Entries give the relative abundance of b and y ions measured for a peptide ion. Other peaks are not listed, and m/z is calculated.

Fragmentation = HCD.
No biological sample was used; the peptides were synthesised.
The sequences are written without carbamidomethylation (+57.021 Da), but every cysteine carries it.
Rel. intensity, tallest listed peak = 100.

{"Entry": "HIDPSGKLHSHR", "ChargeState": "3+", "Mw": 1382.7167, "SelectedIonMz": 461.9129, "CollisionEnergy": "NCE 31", "mz": [175.119, 251.150, 268.638, 325.180, 366.177, 399.210, 461.254, 509.781, 536.269, 550.262, 567.294, 623.836, 649.353], "RelativeIntensity": [26.0, 24.6, 20.4, 8.1, 28.9, 23.4, 27.8, 100.0, 53.7, 15.8, 30.8, 7.8, 27.2], "ion": ["y1", "b2", "y4++", "y5++", "b3", "y3", "y8++", "y9++", "y4", "b5", "y10++", "y11++", "y5"]}

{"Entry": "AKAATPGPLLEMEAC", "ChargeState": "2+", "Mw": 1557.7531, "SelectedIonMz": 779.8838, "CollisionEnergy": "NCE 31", "mz": [179.048, 200.139, 250.086, 271.176, 299.171, 342.214, 347.698, 379.128, 404.240, 443.261, 460.782, 510.169, 525.303, 590.823, 597.336, 639.211, 655.345, 690.863, 807.472, 920.556, 962.432, 1019.454, 1049.599, 1116.506, 1180.639, 1217.554, 1309.682, 1380.719], "RelativeIntensity": [100.0, 6.7, 72.1, 4.7, 7.9, 6.5, 0.9, 6.0, 1.0, 24.3, 1.1, 5.9, 7.8, 3.9, 5.1, 1.7, 5.4, 0.9, 11.4, 16.0, 3.8, 1.1, 24.9, 32.3, 12.8, 4.3, 19.2, 11.3], "ion": ["y1", "b2", "y2", "b3", "b7++", "b4", "b8++", "y3", "b9++", "b5", "b10++", "y4", "b11++", "b12++", "b7", "y5", "b13++", "b14++", "b9", "b10", "y8", "y9", "b11", "y10", "b12", "y11", "b13", "b14"]}

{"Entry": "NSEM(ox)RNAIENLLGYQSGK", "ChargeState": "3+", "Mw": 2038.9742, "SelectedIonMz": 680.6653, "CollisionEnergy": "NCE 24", "mz": [147.113, 202.082, 204.134, 291.166, 331.125, 374.656, 376.701, 410.174, 419.225, 433.243, 466.716, 490.264, 531.238, 554.785, 582.288, 588.259, 611.327, 634.261, 639.310, 644.801, 701.343, 729.854, 748.304, 752.394, 781.918, 819.341, 855.436, 865.478, 918.931, 919.957, 932.425, 947.442, 963.473, 979.521, 1061.468, 1108.563, 1175.511, 1221.647, 1288.595], "RelativeIntensity": [2.9, 5.5, 2.8, 8.4, 1.4, 1.5, 3.8, 16.3, 4.7, 1.2, 9.4, 1.4, 15.9, 1.8, 12.9, 56.6, 0.8, 1.2, 100.0, 72.8, 8.7, 4.7, 1.9, 70.4, 1.4, 13.8, 4.3, 9.4, 0.8, 6.5, 11.4, 0.7, 2.4, 13.5, 5.3, 14.5, 4.7, 1.2, 2.6], "ion": ["y1", "b2", "y2", "y3", "b3", "b6++", "y7++", "b7++", "y4", "y8++", "b8++", "y9++", "b9++", "y10++", "y5", "b10++", "y11++", "b5", "y6", "b11++", "b12++", "b13++", "b6", "y7", "y14++", "b7", "y15++", "y8", "b16++", "y16++", "b8", "b17++", "y17++", "y9", "b9", "y10", "b10", "y11", "b11"]}

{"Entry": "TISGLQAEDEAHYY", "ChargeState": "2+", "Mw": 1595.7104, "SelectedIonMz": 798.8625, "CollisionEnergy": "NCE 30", "mz": [182.081, 215.139, 302.171, 345.145, 359.193, 472.277, 482.203, 553.241, 563.228, 600.335, 619.770, 671.372, 682.283, 691.797, 797.310, 926.353, 997.390, 1125.448, 1238.532, 1295.554, 1382.586], "RelativeIntensity": [1.7, 83.3, 18.9, 12.1, 27.9, 10.0, 44.4, 20.3, 6.7, 3.3, 5.4, 2.3, 18.4, 7.9, 35.5, 42.9, 100.0, 42.8, 13.9, 32.9, 88.6], "ion": ["y1", "b2", "b3", "y2", "b4", "b5", "y3", "y4", "y9++", "b6", "y10++", "b7", "y5", "y12++", "y6", "y7", "y8", "y9", "y10", "y11", "y12"]}

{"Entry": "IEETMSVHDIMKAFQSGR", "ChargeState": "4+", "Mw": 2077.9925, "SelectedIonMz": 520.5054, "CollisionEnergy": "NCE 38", "mz": [175.119, 232.140, 243.134, 319.172, 397.219, 430.552, 447.231, 462.740, 492.586, 576.795, 594.299, 645.325, 665.337, 694.859, 738.375, 793.432, 803.895, 854.419, 924.472, 1037.556, 1152.583, 1289.642], "RelativeIntensity": [15.9, 5.9, 27.9, 26.4, 5.7, 11.4, 29.7, 2.9, 2.0, 13.0, 70.5, 50.6, 100.0, 5.8, 21.4, 46.8, 11.0, 7.0, 44.3, 30.6, 33.9, 7.8], "ion": ["y1", "y2", "b2", "y3", "y7++", "y11+++", "y4", "y8++", "y13+++", "y10++", "y5", "y11++", "y6", "y12++", "y13++", "y7", "y14++", "y15++", "y8", "y9", "y10", "y11"]}

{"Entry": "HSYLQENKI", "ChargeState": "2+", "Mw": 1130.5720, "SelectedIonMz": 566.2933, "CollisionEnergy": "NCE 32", "mz": [132.102, 225.098, 260.197, 315.156, 374.240, 388.162, 500.746, 501.246, 503.282, 629.304, 631.341, 744.425, 758.347, 872.390, 907.488, 994.520, 1000.485], "RelativeIntensity": [7.8, 100.0, 39.2, 2.5, 22.4, 39.1, 15.2, 71.1, 10.2, 59.8, 9.9, 9.1, 63.3, 44.4, 27.8, 50.4, 8.7], "ion": ["y1", "b2", "y2", "b5++", "y3", "b3", "b8++", "b4", "y4", "b5", "y5", "y6", "b6", "b7", "y7", "y8", "b8"]}

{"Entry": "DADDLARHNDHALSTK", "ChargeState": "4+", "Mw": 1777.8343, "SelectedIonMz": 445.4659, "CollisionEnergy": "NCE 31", "mz": [147.113, 187.071, 248.160, 302.098, 328.690, 335.193, 417.218, 443.225, 448.277, 454.913, 493.255, 504.728, 511.754, 519.314, 531.597, 555.276, 589.805, 625.323, 656.373, 681.865, 739.379], "RelativeIntensity": [21.3, 19.1, 5.2, 3.2, 8.1, 11.8, 12.5, 5.9, 7.9, 17.0, 33.6, 3.8, 2.8, 13.9, 100.0, 19.6, 4.8, 19.3, 9.1, 10.0, 3.6], "ion": ["y1", "b2", "y2", "b3", "y6++", "y3", "y11+++", "y8++", "y4", "y12+++", "y13+++", "b9++", "y9++", "y5", "y14+++", "y15+++", "y10++", "y11++", "y6", "y12++", "y13++"]}